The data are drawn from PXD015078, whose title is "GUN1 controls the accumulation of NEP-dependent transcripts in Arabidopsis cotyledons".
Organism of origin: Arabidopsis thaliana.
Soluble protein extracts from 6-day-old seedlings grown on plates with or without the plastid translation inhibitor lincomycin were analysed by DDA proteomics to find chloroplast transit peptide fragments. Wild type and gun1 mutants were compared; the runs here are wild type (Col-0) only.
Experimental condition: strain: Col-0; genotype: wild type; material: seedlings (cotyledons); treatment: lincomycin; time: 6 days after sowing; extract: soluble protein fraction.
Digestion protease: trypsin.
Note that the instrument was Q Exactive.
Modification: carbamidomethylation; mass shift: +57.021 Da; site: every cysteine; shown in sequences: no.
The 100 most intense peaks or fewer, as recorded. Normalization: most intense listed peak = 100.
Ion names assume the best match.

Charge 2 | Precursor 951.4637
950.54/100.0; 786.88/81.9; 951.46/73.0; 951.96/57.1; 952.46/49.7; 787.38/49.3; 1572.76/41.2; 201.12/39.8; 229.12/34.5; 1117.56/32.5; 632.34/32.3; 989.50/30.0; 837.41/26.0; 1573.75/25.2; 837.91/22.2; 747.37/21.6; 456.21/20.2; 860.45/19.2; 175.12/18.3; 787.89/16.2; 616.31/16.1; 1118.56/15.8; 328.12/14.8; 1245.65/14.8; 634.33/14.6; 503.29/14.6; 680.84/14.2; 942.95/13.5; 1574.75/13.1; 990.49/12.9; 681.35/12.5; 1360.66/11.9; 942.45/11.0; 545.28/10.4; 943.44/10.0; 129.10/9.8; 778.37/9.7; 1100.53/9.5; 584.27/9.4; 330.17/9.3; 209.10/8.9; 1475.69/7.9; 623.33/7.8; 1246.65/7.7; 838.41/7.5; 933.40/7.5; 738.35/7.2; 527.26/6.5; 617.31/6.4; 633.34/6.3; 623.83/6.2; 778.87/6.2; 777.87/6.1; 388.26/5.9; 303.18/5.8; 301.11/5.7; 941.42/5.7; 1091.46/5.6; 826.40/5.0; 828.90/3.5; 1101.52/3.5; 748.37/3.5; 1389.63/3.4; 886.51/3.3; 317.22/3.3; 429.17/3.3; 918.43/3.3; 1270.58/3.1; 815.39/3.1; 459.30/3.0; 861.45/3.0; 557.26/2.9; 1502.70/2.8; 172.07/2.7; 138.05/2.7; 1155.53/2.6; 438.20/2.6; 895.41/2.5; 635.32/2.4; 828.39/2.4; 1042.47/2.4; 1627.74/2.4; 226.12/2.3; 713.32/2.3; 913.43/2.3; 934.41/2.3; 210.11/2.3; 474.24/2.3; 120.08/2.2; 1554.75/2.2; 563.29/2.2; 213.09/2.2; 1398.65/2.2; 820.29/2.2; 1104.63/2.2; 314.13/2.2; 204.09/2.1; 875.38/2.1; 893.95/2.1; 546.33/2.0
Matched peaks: 175.12 = y1+ +R; 303.18 = y2+ +Q; 503.29 = y4+ +SL; 632.34 = y5+ +E; 747.37 = y6+ +D; 860.45 = y7+ +L; 989.50 = y8+ +E; 1117.56 = y9+ +Q; 1245.65 = y10+ +K; 623.33 = y10++; 1360.66 = y11+ +D; 680.84 = y11++; 1475.69 = y12+ +D; 738.35 = y12++; 1572.76 = y13+ +P; 786.88 = y13++; 837.41 = y14++ +T; 893.95 = y15++ +I; 229.12 = b2+ +DI; 330.17 = b3+ +T; 913.43 = b8+; 1042.47 = b9+ +E; 1270.58 = b11+ +LD; 1100.53 = y9-NH3+; 1554.75 = y13-H2O+; 777.87 = y13-H2O++; 778.37 = y13-NH3++; 828.39 = y14-H2O++; 828.90 = y14-NH3++; 895.41 = b8-H2O+; 201.12 = a2+; 942.45 = precursor-H2O++; 951.46 = precursor++; 213.09 = internal PD; 314.13 = internal TPD; 328.12 = internal PDD; 429.17 = internal TPDD; 584.27 = internal PDDKQ; 623.83 = y10++ M+1; 633.34 = y5+ M+1; 681.35 = y11++ M+1; 748.37 = y6+ M+1; 778.87 = y13-NH3++ M+1; 787.38 = y13++ M+1; 787.89 = y13++ M+2; 837.91 = y14++ M+1; 838.41 = y14++ M+2; 861.45 = y7+ M+1; 942.95 = precursor-H2O++ M+1; 951.96 = precursor++ M+1; 990.49 = y8+ M+1; 1118.56 = y9+ M+1; 1246.65 = y10+ M+1; 1573.75 = y13+ M+1; 1574.75 = y13+ M+2
Best candidate: DITPDDKQELDESLQR
Match confidence: almost certain
Lower-ranked matches: none close
Modifications: none; Chemical formula: C78H128N22O33; Monoisotopic mass: 1900.9014 Da; Precursor mass error: +6.0 ppm; Matched intensity: 72%; Backbone bonds with an ion: 14 of 15; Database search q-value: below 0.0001; Measured neutral mass: 1900.913 Da